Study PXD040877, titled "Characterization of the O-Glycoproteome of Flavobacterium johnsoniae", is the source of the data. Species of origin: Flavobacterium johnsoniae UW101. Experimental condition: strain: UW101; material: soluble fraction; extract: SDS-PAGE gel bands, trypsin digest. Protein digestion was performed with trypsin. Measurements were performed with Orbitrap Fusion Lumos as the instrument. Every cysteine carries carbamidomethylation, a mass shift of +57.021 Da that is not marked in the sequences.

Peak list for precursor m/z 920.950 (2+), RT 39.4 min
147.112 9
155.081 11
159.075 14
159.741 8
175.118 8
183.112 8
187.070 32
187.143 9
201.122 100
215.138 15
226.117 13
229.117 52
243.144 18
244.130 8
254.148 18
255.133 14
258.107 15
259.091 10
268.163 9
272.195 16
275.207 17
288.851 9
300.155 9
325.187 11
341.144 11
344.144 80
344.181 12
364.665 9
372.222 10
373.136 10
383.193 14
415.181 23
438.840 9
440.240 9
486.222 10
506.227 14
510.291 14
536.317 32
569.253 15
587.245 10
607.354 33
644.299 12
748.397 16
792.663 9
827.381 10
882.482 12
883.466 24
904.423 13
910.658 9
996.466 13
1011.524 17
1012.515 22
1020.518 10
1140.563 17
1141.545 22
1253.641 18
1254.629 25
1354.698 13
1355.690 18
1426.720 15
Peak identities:
ion	m/z
y1 +K	147.112
y2 +K	275.207
y4 +FN	536.317
y5 +A	607.354
y7 +FQ	882.482
y8 +E	1011.524
y9 +E	1140.563
y10 +L	1253.641
y11 +T	1354.698
b2 +DL	229.117
b3 +D	344.144
b4 +A	415.181
b5 +A	486.222
y3-NH3	372.222
b6-H2O	569.253
a2	201.122
int DA-CO	159.075
int DA	187.070
int TL-CO	187.143
int TL	215.138
int AAT-H2O	226.117
int NK	243.144
int AAT	244.130
int DAA	258.107
int EE	259.091
int LDA	300.155
int TLE	344.181
y11 isotope	1355.690
Likeliest peptide: DLDAATLEEFQAFNKK via the M+1 peak
Match confidence: 0.60
Runners-up: DLDAATLEEFQ(deam)AFNKK (0.25)
Deamidation and a 13C precursor both add about 1 Da.
Protein: Peptidase subfamily M16B-like protein (Fjoh_1544, A5FJP4); Location: 186-201; Measured neutral mass: 1839.885 Da (M+1 peak)